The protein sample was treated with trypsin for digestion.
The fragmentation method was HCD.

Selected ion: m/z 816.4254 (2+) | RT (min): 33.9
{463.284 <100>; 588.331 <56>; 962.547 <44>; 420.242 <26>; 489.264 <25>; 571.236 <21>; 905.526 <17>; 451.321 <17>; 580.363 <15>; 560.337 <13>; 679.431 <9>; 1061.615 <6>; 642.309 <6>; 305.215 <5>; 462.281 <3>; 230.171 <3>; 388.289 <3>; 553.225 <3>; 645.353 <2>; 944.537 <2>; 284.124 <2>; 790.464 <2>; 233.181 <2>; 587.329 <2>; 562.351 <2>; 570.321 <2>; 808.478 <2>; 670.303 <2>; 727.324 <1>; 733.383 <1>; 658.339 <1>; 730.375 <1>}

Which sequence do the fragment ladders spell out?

For precursor m/z 816.4254 and charge 2+: neutral mass 1630.836 Da.

In the y series, reading runs from the C-terminus and begins at water plus a proton (19.018):
y1 451.321: +432.303 = K(+304.21)
y2 580.363: +129.042 = E
y3 679.431: +99.068 = V
y4 808.478: +129.047 = E
y5 905.526: +97.048 = P
y6 962.547: +57.021 = G
y7 1061.615: +99.068 = V
Delta mass, final y ion to intact peptide (MH+): 570.23 = a gap of unknown composition

For the b series, read from the N-terminus and start from a proton (1.007):
b1 420.242: +419.235 = D with the terminal +304.21
b2 571.236: +150.994 = C(+47.98)
b3 670.303: +99.067 = V
b4 727.324: +57.021 = G

So the match is [TMTpro]-DC[Trioxidation]VGPEVEK[TMTpro], and its mass works out to 1630.837 Da.

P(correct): 90%
Fragment ions: 451.32 -> y1 +K[TMTpro], 580.36 -> y2 +E, 679.43 -> y3 +V, 808.48 -> y4 +E, 905.53 -> y5 +P, 962.55 -> y6 +G, 1061.62 -> y7 +V, 420.24 -> b1 +[TMTpro]-D, 571.24 -> b2 +C[Trioxidation], 670.30 -> b3 +V, 727.32 -> b4 +G, 562.35 -> y2-H2O, 790.46 -> y4-H2O, 944.54 -> y6-H2O, 553.23 -> b2-H2O, 642.31 -> a3, 284.12 -> int(GPE), 305.22 -> cleaved tag